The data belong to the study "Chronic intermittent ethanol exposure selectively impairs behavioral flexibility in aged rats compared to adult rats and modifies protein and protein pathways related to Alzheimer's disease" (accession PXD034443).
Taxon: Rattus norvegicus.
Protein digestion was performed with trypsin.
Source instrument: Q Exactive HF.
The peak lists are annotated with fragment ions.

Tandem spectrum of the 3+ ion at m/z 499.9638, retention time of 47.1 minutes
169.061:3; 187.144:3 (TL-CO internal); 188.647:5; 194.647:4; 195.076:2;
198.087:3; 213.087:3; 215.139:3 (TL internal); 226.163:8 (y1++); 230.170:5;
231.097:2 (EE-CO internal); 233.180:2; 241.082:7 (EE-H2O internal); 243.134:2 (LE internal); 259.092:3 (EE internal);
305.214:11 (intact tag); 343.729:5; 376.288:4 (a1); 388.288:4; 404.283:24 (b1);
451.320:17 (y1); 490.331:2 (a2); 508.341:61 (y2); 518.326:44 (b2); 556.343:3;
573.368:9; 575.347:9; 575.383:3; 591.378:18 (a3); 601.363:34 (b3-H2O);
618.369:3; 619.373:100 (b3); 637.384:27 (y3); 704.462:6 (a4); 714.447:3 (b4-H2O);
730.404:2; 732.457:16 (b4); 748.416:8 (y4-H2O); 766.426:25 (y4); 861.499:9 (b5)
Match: [+304.2071]-VNTLEEGK[+304.2071]
Match confidence: confident
Lower-ranked matches: nothing close
Elemental formula: C53[13C]14H114N12[15N]4O21; Precursor error: +0.0 ppm; Matched intensity: 87%; Bond coverage: 7 of 7; Protein match: Neuronal pentraxin-1 (Nptx1, P47971); Position in protein: 181-188; Protein's organism: Rattus norvegicus; Order not fixed by the main ion series: none